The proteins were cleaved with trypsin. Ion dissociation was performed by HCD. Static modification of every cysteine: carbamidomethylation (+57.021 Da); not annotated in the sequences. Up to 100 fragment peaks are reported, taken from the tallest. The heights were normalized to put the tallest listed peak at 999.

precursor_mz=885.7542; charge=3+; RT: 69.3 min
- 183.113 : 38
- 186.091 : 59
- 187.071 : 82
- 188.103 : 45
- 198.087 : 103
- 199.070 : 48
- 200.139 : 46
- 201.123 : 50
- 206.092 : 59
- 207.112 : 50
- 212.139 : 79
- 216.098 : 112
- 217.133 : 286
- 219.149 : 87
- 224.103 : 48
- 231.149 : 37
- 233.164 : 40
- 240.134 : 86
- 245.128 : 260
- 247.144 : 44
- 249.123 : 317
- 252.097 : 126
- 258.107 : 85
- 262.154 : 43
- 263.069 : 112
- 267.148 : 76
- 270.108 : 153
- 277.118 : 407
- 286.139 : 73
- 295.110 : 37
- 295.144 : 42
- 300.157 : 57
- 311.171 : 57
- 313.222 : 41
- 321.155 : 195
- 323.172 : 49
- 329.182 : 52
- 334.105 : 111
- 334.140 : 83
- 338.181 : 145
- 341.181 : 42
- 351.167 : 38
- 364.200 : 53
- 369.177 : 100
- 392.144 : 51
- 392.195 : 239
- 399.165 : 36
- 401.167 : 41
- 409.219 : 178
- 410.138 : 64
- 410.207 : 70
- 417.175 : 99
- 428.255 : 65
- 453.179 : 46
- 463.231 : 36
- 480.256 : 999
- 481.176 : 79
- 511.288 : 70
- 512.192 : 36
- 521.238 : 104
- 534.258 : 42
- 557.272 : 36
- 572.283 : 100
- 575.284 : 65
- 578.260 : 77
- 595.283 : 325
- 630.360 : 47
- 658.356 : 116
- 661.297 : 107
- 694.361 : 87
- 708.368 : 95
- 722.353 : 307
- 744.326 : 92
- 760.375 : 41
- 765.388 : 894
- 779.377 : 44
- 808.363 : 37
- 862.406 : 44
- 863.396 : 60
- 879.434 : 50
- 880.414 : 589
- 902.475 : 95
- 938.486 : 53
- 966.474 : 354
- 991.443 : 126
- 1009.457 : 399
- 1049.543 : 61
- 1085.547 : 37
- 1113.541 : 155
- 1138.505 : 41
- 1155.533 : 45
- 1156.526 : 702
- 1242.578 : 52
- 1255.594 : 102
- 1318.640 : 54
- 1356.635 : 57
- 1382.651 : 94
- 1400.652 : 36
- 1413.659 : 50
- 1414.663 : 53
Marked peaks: 183.113 = TV-H2O internal, 187.071 = AD internal, 201.123 = TV internal, 217.133 = FP-CO internal, 219.149 = VF-CO internal, 245.128 = FP internal, 247.144 = VF internal, 249.123 = FE-CO internal, 258.107 = DAA internal, 263.069 = DM[Oxidation] internal, 267.148 = FF-CO internal, 277.118 = FE internal, 286.139 = N[Deamidated]GI internal, 295.110 = M[Oxidation]F internal, 295.144 = FF internal, 300.157 = IAD internal, 313.222 = b3, 321.155 = y2-NH3, 334.105 = ADM[Oxidation] internal, 334.140 = FEG internal, 338.181 = y2, 392.144 = FEN[Deamidated] internal, 392.195 = y3-NH3, 401.167 = N[Deamidated]GID internal, 409.219 = y3, 410.138 = DM[Oxidation]F internal, 410.207 = b7++, 463.231 = y4-NH3, 480.256 = y4, 481.176 = ADM[Oxidation]F internal, 511.288 = b5-CH4SO, 521.238 = PFFE internal, 557.272 = b9++, 575.284 = b5, 578.260 = y5-NH3, 595.283 = y5, 658.356 = b6-CH4SO, 694.361 = a6, 708.368 = y6, 722.353 = b6, 765.388 = y7, 862.406 = y8-H2O, 863.396 = y8-NH3, 880.414 = y8, 902.475 = b8-CH4SO, 966.474 = b8, 991.443 = y9-H2O, 1009.457 = y9, 1049.543 = b9-CH4SO, 1085.547 = a9, 1113.541 = b9, 1138.505 = y10-H2O, 1156.526 = y10, 1242.578 = b10, 1255.594 = y11, 1356.635 = y12, 1382.651 = b12-H2O, 1400.652 = b12, 1413.659 = y13, 1414.663 = y13 M+1
Hits:
1. KIADM[Oxidation]FPFFEGTVFEN[Deamidated]GIDAAYR | 98%
Modified residues: oxidation on M5 and deamidation on N16; Molecular formula: C123H175N27O37S; Calculated monoisotopic mass: 2654.2363 Da; Mass error: +1.7 ppm; Intensity explained: 79%; Stretches of unproven order: K1-A3, D4-M5, Y22-R23